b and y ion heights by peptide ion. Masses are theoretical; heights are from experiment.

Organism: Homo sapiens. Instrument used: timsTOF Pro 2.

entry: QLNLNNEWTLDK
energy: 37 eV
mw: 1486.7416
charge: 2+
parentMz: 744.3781
mz: [262.140, 356.193, 375.224, 469.277, 476.271, 662.351, 791.393, 905.436, 1012.485, 1019.479, 1132.563, 1246.606]
intensity: [10000, 6885, 4246, 7925, 6792, 4905, 7642, 3491, 1887, 5942, 2737, 849]
label: ["y2", "b3", "y3", "b4", "y4", "y5", "y6", "y7", "b8", "y8", "y9", "y10"]

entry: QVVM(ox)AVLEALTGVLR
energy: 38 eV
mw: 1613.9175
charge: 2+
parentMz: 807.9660
mz: [387.271, 444.293, 474.238, 545.275, 545.341, 644.344, 658.425, 729.462, 757.428, 858.504, 886.470, 957.507, 971.588, 1070.657, 1288.729, 1387.798]
intensity: [6221, 10000, 7681, 7075, 7441, 9023, 6587, 6709, 4756, 4268, 7803, 2317, 7319, 1219, 2317, 2561]
label: ["y3", "y4", "b4", "b5", "y5", "b6", "y6", "y7", "b7", "y8", "b8", "b9", "y9", "y10", "y12", "y13"]

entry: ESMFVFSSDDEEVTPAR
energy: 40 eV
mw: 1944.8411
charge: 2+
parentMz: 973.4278
mz: [343.209, 444.257, 495.191, 594.259, 672.367, 741.328, 1205.528, 1352.596, 1403.531]
intensity: [10000, 7222, 3750, 9028, 8750, 9307, 6387, 4443, 5415]
label: ["y3", "y4", "b4", "b5", "y6", "b6", "y11", "y12", "b12"]

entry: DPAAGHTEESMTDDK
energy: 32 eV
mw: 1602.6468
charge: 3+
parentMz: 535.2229
mz: [262.140, 377.167, 412.183, 413.168, 478.214, 625.254, 696.287, 696.291, 954.372, 1055.420, 1320.537]
intensity: [10000, 4150, 4558, 4966, 8301, 7280, 6870, 6055, 2925, 5645, 3538]
label: ["y2", "y3", "b5", "y7++", "y4", "y11++", "y6", "y13++", "y8", "y9", "y12"]

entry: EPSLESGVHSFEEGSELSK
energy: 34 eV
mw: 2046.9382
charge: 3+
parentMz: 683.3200
mz: [234.145, 347.229, 620.325, 625.288, 746.849, 749.368, 811.371, 878.410, 911.429, 1112.511, 1492.691]
intensity: [6519, 9731, 4644, 893, 6162, 1964, 3035, 5894, 10000, 1875, 4019]
label: ["y2", "y3", "y6", "y11++", "y14++", "y7", "y15++", "y8", "y17++", "y10", "y14"]

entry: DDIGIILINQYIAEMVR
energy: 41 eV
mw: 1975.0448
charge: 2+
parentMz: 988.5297
mz: [344.145, 401.167, 514.251, 605.308, 740.419, 967.546, 1009.514, 1123.556, 1349.725]
intensity: [8750, 9614, 5098, 6348, 10000, 4712, 4905, 1923, 4326]
label: ["b3", "b4", "b5", "y5", "b7", "b9", "y8", "y9", "y11"]

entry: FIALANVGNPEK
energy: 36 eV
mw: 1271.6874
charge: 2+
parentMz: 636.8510
mz: [261.160, 276.155, 332.197, 373.208, 445.281, 487.251, 516.318, 544.273, 757.384, 786.451, 828.421, 941.505, 1012.542]
intensity: [2913, 3022, 10000, 3076, 4011, 1318, 3352, 5054, 5273, 3462, 5659, 2913, 4670]
label: ["b2", "y2", "b3", "y3", "b4", "y4", "b5", "y5", "y7", "b8", "y8", "y9", "y10"]

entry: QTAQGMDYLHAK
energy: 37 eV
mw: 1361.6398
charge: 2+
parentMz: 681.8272
mz: [230.114, 301.151, 355.209, 468.293, 631.356, 746.383, 877.424, 934.445, 1062.504, 1133.541, 1234.589]
intensity: [7524, 10000, 5713, 5239, 4856, 7808, 5522, 3809, 7524, 4285, 1714]
label: ["b2", "b3", "y3", "y4", "y5", "y6", "y7", "y8", "y9", "y10", "y11"]